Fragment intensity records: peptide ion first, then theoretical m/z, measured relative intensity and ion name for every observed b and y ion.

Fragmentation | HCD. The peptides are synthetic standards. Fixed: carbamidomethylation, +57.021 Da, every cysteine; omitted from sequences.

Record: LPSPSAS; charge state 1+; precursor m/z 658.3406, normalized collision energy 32
211.144	18	b2
264.119	5	y3
298.176	14	b3
361.172	100	y4
448.204	17	y5
545.257	25	y6
553.298	8	b6

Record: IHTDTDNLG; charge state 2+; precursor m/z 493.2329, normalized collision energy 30
189.123	14	y2
251.150	17	b2
284.640	2	b5²⁺
342.153	8	b6²⁺
352.198	6	b3
399.175	7	b7²⁺
455.717	2	b8²⁺
467.225	9	b4
568.273	11	b5
683.299	29	b6
797.342	100	b7

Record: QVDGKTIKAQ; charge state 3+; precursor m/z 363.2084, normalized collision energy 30
147.076	72	y1
218.114	37	y2
228.134	9	b2
344.721	17	y6²⁺
346.208	100	y3
373.232	39	y7²⁺
430.745	48	y8²⁺
459.293	63	y4
471.274	7	b9²⁺
480.280	4	y9²⁺
560.340	83	y5
688.435	4	y6